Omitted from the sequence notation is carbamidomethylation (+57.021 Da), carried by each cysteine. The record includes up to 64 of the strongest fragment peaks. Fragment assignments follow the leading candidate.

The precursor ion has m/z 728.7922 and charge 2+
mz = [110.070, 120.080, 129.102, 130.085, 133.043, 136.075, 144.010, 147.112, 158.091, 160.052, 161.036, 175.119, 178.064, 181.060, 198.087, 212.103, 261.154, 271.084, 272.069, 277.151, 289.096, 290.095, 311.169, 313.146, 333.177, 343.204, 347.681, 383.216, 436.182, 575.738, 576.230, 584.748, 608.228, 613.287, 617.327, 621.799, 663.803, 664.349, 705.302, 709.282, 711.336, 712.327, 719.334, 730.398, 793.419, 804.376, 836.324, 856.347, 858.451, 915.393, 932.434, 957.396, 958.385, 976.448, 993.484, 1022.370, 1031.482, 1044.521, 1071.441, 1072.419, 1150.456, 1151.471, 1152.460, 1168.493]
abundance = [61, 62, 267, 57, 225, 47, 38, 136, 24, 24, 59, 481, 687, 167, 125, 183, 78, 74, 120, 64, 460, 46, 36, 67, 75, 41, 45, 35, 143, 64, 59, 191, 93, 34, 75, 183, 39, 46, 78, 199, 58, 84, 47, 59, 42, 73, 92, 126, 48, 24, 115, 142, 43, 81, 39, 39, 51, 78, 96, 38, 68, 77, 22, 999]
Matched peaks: 120.08: immonium F, 129.10: y1-H2O+, 130.09: y1-NH3+, 133.04: a1+, 147.11: y1+, 212.10: PN internal, 271.08: b2-H2O+, 272.07: b2-NH3+, 289.10: b2+, 333.18: y3+, 575.74: y10-H2O++, 576.23: y10-NH3++, 584.75: y10++, 608.23: y5+, 709.28: y6+, 856.35: y7+, 957.40: y8+, 1071.44: y9+, 1151.47: y10-NH3+, 1168.49: y10+
Call: CQPNTFTCDGEK, 99%
Monoisotopic mass: 1455.5759 Da; Precursor error: -4.1 ppm; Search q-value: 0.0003; Precursor neutral mass: 1455.570 Da

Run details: The origin of the sample is Nasonia vitripennis. Digested with trypsin. Data were collected on Q Exactive HF.